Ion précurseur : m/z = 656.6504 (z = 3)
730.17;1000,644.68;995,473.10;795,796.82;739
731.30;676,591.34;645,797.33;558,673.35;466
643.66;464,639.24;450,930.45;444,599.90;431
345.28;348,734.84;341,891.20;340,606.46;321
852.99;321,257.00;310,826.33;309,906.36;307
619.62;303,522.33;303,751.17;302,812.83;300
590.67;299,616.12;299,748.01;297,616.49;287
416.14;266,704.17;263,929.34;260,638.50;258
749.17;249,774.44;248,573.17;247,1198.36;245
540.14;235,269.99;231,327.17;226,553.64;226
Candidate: GMKPGM[Oxidation]SWM[Oxidation]SIGSLGAPTK - likely; alternatively GM[Oxidation]KPGMSWM[Oxidation]SIGSLGAPTK - long shot
Protein: PRIT domain-containing protein (A0AAU7BBB6)
Fragment assignments, taking the likeliest candidate: y3-H2O (327.17), y3 (345.28), y4 (416.14), y5 (473.10), b11++ (619.62), y7 (673.35), y8 (730.17), b14++ (748.01), b16++ (812.83), y16++ (826.33), b8 (891.20), y10 (930.45)

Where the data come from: The sample originates from Dyscophus guineti. The study asks which proteins give the defensive skin glue of the tomato frog Dyscophus guineti its adhesive properties. Glue (dorsal skin adhesive secretion) and mucus (limb skin secretion) from three adult frogs were compared by label-free shotgun proteomics, searched against a dorsal skin transcriptome. Conditions of this sample: time: adult. Enzymatic digestion was performed using trypsin. The peptides were measured on Q Exactive. MS2 resolution: low (0.5 m/z tolerance).